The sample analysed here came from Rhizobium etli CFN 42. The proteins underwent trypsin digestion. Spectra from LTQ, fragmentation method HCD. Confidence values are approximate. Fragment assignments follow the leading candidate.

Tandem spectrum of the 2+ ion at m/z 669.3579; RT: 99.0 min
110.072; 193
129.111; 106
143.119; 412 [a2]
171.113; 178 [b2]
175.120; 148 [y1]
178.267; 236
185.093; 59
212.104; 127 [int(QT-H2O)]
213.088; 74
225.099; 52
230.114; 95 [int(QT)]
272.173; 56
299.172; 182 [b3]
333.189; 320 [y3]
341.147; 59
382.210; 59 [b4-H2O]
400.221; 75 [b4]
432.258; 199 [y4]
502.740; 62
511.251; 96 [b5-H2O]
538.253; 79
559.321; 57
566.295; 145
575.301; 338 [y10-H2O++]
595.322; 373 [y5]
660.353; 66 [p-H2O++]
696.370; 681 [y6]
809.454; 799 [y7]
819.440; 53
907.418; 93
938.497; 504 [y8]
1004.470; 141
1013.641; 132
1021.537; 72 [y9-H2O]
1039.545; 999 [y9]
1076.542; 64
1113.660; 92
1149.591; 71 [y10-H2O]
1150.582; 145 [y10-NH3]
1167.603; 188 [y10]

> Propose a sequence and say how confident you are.
GIQTELTYVGTR
Conf.: 0.99

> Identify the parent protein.
Elongation factor 4 (lepA, Q2KDL5), residues 440 to 451.

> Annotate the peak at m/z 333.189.
Peak m/z 333.189 -> y3: the last 3 residues (GTR), charge 1+.